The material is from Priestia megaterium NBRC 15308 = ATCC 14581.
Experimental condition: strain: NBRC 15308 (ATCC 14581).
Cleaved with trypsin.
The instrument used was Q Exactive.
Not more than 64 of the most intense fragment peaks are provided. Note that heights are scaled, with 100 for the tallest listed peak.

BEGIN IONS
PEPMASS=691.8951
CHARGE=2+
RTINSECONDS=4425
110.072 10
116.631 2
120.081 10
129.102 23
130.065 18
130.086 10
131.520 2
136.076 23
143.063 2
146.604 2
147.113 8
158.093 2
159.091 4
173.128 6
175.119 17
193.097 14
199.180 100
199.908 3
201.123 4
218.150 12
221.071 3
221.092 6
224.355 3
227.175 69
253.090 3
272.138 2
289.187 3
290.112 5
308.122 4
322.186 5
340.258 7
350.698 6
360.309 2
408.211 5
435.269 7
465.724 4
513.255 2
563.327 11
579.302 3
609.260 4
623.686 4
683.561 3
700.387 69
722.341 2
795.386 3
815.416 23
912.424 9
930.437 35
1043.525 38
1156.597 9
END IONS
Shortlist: {"IIIIDDHQLFR": "high"}
PTMs: none | Molecular formula: C64H103N17O17 | Monoisotopic mass: 1381.7718 Da | Error: +2.8 ppm | Bond coverage: 9 of 10 | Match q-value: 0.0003 | Organism: Priestia megaterium | Precursor neutral mass: 1381.776 Da
Peaks accounted for:
a2: 199.180
y5: 700.387
b2: 227.175
y8: 1043.525
y7: 930.437
y6: 815.416
y1: 175.119
y4: 563.327
immonium H: 110.072
immonium F: 120.081
y7-H2O: 912.424
b3: 340.258
y3: 435.269
y5++: 350.698
y6++: 408.211
y2: 322.186
y7++: 465.724
internal-DH: 253.090
y8-H2O++: 513.255
y1-NH3: 158.093